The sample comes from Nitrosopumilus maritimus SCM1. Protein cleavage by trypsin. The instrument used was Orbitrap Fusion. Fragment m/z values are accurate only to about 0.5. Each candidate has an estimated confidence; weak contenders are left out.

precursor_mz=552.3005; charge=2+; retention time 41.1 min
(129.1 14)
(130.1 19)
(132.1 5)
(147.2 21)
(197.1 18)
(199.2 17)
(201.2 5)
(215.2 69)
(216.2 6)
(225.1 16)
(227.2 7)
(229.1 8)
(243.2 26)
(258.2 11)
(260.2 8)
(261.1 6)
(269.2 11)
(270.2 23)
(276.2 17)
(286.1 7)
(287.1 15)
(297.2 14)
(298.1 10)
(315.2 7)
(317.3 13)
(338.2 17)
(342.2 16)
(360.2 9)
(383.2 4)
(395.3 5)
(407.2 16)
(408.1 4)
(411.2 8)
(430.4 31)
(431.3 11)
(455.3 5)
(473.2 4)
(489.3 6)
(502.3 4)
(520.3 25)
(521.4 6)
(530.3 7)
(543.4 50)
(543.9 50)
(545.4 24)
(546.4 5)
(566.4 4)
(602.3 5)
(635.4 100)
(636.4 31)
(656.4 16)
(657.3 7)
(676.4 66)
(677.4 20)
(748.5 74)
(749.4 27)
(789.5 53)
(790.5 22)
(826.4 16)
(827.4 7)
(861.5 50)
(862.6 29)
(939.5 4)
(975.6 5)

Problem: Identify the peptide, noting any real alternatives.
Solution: QWIMDLGLK
Posterior probability: 0.99

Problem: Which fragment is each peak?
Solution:
| m/z | ion |
|---|---|
| 129.1 | y1-H2O |
| 130.1 | y1-NH3 |
| 147.2 | y1 |
| 243.2 | y2-NH3 |
| 260.2 | y2 |
| 287.1 | a2 |
| 297.2 | b2-H2O |
| 315.2 | b2 |
| 317.3 | y3 |
| 395.3 | y7++ |
| 411.2 | b3-NH3 |
| 430.4 | y4 |
| 431.3 | y4 isotope |
| 543.4 | precursor-H2O++ |
| 545.4 | y5 |
| 546.4 | y5 isotope |
| 656.4 | b5-H2O |
| 676.4 | y6 |
| 677.4 | y6 isotope |
| 789.5 | y7 |
| 790.5 | y7 isotope |
| 826.4 | b7-H2O |
| 939.5 | b8-H2O |
| 975.6 | y8 |

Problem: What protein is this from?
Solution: Phosphate uptake regulator, PhoU (Nmar_1604, A9A622), residues 25 to 33.

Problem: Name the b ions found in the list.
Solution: b2.